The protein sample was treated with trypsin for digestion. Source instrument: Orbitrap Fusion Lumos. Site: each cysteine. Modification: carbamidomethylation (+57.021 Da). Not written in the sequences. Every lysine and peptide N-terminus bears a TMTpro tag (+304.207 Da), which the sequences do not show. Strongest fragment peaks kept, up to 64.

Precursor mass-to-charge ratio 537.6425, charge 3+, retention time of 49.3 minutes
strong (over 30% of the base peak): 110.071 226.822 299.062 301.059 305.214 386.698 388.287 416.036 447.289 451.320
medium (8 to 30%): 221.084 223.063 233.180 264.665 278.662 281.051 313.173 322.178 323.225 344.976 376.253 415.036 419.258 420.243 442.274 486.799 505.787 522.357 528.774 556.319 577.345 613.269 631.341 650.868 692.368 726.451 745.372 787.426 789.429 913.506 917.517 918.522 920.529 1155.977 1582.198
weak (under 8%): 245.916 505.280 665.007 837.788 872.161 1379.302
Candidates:
* HNSEIGFAK | 99%
Modified residues: only the fixed ones | Chemical formula: C60[13C]14H117N15[15N]4O20 | Share of listed intensity explained: 26% | Cleavages seen: 7 of 8 | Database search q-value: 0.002 | Measured neutral mass: 1609.906 Da | Order not fixed by the main ion series: G6-F7
Annotation:
305.214 whole tag
451.320 y1
110.071 imm H
386.698 b4++
322.178 b3++
522.357 y2
278.662 b2++
313.173 b3-H2O++
726.451 y4
556.319 b2
442.274 b1